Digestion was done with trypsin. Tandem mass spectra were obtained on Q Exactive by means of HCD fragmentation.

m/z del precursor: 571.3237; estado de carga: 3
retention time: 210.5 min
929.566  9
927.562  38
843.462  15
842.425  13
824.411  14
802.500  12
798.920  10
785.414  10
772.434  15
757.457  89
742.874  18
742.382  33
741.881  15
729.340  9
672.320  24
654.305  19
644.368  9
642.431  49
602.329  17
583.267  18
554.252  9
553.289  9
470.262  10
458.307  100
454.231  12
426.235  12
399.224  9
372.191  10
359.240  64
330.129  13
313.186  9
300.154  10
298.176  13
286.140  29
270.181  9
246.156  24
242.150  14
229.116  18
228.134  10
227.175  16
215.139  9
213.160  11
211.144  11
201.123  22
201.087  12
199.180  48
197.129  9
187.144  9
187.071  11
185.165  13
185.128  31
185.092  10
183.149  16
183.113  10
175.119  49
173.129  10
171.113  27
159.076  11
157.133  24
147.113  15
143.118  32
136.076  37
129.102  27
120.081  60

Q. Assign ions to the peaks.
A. 143.118 internal LG-CO, 157.133 a2, 159.076 internal AS, 171.113 internal LG, 175.119 y1, 185.128 b2, 185.165 internal LV-CO, 187.071 internal DA, 201.087 internal AE, 201.123 internal LD-CO, 213.160 internal LV, 229.116 internal LD, 242.150 internal ALG, 246.156 y2, 286.140 internal GLD, 300.154 internal LDA, 330.129 internal AEE, 359.240 y3, 399.224 internal LGLD, 458.307 y4, 583.267 b6-H2O, 642.431 y6, 654.305 b7-H2O, 672.320 b7, 757.457 y7, 824.411 b9-H2O, 842.425 b9, 927.562 y9

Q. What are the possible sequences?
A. LAEEASALGLDALVLAR
Estimated confidence: 0.99

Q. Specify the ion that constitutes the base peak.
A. Ion y4 is the peak at m/z 458.307: the last 4 residues (VLAR), charge 1+.

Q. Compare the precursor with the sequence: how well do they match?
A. Expected m/z 571.3245; deviation -1.4 ppm.

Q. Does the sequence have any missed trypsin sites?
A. There are none.

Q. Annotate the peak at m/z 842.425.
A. m/z 842.425, ion b9, the first 9 residues (LAEEASALG), charge 1+.